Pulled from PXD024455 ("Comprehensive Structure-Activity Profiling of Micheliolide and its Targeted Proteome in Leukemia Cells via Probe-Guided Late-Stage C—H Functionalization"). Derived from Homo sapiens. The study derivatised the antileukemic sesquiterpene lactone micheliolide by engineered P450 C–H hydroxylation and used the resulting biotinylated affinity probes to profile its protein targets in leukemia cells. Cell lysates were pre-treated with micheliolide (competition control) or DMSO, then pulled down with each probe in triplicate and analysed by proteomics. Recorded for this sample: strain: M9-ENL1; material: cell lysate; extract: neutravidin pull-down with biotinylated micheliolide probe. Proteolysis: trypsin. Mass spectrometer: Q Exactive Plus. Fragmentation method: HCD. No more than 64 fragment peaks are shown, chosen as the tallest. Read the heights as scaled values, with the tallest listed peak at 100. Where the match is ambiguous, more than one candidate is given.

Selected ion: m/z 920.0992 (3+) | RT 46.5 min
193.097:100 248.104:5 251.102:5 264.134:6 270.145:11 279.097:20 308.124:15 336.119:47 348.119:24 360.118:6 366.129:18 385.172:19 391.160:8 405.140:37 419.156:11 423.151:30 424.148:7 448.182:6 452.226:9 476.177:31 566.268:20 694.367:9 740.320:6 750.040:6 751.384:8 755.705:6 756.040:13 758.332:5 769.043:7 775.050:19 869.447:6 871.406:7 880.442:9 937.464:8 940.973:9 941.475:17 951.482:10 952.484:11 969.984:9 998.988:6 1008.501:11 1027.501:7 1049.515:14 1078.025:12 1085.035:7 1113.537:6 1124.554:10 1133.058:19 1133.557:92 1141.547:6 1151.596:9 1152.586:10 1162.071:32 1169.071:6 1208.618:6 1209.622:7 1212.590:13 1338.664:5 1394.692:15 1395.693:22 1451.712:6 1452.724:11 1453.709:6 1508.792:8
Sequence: (+57.02)-YDSAPATDGSGTALGWTVAWKNNYR [0.35]; else something unlisted [0.65]
Neutral mass: 2757.276 Da
Peak assignments:
452.226 y3
566.268 y4
694.367 y5
880.442 y6
951.482 y7
1151.596 y9
1394.692 y11
940.973 y17²⁺
1133.058 y21²⁺
336.119 b2
423.151 b3
1124.554 y21-NH3²⁺
405.140 b3-H2O
476.177 b4-H2O
193.097 a1
308.124 a2
270.145 int. PAT
385.172 int. PATD
941.475 y17²⁺ isotope
952.484 y7 isotope
1395.693 y11 isotope